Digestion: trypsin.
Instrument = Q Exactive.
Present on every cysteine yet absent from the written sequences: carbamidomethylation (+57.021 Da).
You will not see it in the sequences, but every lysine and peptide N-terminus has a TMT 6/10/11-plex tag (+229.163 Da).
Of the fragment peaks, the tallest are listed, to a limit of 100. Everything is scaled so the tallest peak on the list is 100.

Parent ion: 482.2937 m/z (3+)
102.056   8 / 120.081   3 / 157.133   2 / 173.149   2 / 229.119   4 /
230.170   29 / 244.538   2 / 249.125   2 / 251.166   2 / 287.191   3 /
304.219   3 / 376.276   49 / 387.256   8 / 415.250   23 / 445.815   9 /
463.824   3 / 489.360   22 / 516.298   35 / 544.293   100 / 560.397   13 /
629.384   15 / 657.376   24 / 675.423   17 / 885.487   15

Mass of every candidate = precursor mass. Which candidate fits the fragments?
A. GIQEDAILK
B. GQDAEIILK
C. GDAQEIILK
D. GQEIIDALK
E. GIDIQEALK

Choose D, GQEIIDALK.

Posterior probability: 99%
Interpreted peaks: 102.056 (Imm-E), 229.119 (int(ID)), 230.170 (intact tag), 287.191 (b1), 376.276 (y1), 387.256 (a2), 415.250 (b2), 489.360 (y2), 516.298 (a3), 544.293 (b3), 560.397 (y3), 629.384 (a4), 657.376 (b4), 675.423 (y4), 885.487 (b6)